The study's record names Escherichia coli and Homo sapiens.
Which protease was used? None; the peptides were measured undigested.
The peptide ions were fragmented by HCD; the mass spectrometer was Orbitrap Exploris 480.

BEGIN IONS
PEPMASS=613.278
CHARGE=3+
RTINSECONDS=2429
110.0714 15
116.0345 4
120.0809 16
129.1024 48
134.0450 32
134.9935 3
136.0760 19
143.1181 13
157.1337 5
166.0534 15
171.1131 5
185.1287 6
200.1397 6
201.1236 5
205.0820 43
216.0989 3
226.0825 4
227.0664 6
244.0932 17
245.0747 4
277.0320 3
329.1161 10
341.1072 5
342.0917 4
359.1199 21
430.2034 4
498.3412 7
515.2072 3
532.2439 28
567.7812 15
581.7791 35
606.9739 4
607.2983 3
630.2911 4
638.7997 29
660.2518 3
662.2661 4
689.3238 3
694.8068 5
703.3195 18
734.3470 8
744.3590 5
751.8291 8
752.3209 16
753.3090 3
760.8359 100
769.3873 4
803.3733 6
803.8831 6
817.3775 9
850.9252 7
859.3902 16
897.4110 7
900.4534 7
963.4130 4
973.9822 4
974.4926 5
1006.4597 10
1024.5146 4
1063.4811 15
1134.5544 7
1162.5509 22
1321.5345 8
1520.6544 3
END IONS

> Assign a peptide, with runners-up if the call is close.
{"AKGDRSEDFGVNEDLAD": 0.99}

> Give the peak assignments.
| m/z | ion |
|---|---|
| 116.0345 | y1-H2O |
| 120.0809 | b3-H2O++ |
| 134.0450 | y1 |
| 157.1337 | internal-LA-CO |
| 185.1287 | internal-LA |
| 200.1397 | b2 |
| 205.0820 | y2 |
| 216.0989 | internal-NE-CO |
| 226.0825 | internal-NE-H2O |
| 227.0664 | internal-ED-H2O |
| 244.0932 | internal-NE |
| 245.0747 | internal-ED |
| 341.1072 | internal-NED-H2O |
| 359.1199 | internal-NED |
| 430.2034 | b8++ |
| 532.2439 | b10++ |
| 581.7791 | b11++ |
| 630.2911 | b12-NH3++ |
| 638.7997 | b12++ |
| 694.8068 | b13-NH3++ |
| 703.3195 | b13++ |
| 744.3590 | b7 |
| 751.8291 | b14-H2O++ |
| 752.3209 | b14-NH3++ |
| 760.8359 | b14++ |
| 817.3775 | b15++ |
| 859.3902 | b8 |
| 1006.4597 | b9 |
| 1063.4811 | b10 |
| 1134.5544 | a11 |
| 1162.5509 | b11 |
| 1520.6544 | b14 |

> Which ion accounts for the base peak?
The peak at m/z 760.8359 is b14++: the first 14 residues (AKGDRSEDFGVNED), charge 2+.

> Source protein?
Annexin A1 (ANXA1, P04083, Homo sapiens), residues 184 to 200.

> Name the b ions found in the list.
b2, b7, b8, b9, b10, b11, b12, b13, b14 and b15.

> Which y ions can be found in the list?
y1 and y2.